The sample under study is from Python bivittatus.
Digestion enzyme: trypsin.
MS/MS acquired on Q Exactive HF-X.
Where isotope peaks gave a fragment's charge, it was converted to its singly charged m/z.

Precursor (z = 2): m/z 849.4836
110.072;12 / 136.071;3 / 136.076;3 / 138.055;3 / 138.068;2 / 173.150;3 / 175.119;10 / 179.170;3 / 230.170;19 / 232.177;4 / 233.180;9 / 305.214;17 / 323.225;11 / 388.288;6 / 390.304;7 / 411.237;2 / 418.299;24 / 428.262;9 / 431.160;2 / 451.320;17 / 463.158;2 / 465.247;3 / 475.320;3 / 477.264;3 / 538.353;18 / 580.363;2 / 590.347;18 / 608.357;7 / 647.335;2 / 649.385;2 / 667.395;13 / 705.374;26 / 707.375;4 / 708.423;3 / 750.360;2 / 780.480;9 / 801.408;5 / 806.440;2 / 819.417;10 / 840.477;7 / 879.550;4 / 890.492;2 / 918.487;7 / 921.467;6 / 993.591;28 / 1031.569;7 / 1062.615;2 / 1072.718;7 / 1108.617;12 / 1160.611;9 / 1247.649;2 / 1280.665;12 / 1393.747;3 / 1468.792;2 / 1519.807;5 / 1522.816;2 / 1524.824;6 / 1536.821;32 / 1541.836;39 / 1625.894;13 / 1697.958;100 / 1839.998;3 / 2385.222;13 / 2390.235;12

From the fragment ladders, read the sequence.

Converting the precursor at m/z 849.4836 (2+) to neutral mass gives 1696.953 Da.

y ions: C-terminus first, starting mass water plus a proton (19.018):
y1 451.320: +432.302 = K(+304.21)
y2 538.353: +87.033 = S
y3 667.395: +129.042 = E
y4 780.480: +113.085 = L/I
y5 879.550: +99.070 = V
y6 993.591: +114.041 = N
y7 1108.617: +115.026 = maybe D
y9 1280.665: +172.048 = tentatively D + G, order unknown
Delta mass, final y ion to intact peptide (MH+): 417.29 = L/I with the terminal +304.21

b ions, from the N-terminus, starting at a proton (1.007):
b1 418.299: +417.292 = L/I with the terminal +304.21
b2 475.320: +57.021 = G
b3 590.347: +115.027 = D
b4 705.374: +115.027 = maybe D
b5 819.417: +114.043 = N
b6 918.487: +99.070 = V
b7 1031.569: +113.082 = L/I
b8 1160.611: +129.042 = E
b9 1247.649: +87.038 = S
MH+ less water exceeds the last b ion by 432.30, corresponding to K(+304.21)

From these steps alone: (tmtpro)-LGD[gap 115.027]NVLESK(tmtpro). Leu and Ile weigh the same, so both are written L.

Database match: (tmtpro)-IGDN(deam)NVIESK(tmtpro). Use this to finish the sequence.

Gap 115.027 -> N(deam) (115.027)
The whole peptide comes to 1696.949 Da, against 1696.953 measured.

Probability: 0.99
Fragment matches: 305.214 -> intact tag, 390.304 -> a1, 418.299 -> b1, 451.320 -> y1, 475.320 -> b2, 538.353 -> y2, 590.347 -> b3, 649.385 -> y3-H2O, 667.395 -> y3, 705.374 -> b4, 780.480 -> y4, 801.408 -> b5-H2O, 819.417 -> b5, 840.477 -> prec-H2O²⁺, 879.550 -> y5, 890.492 -> a6, 918.487 -> b6, 993.591 -> y6, 1031.569 -> b7, 1108.617 -> y7, 1160.611 -> b8, 1247.649 -> b9, 1280.665 -> y9, 1697.958 -> prec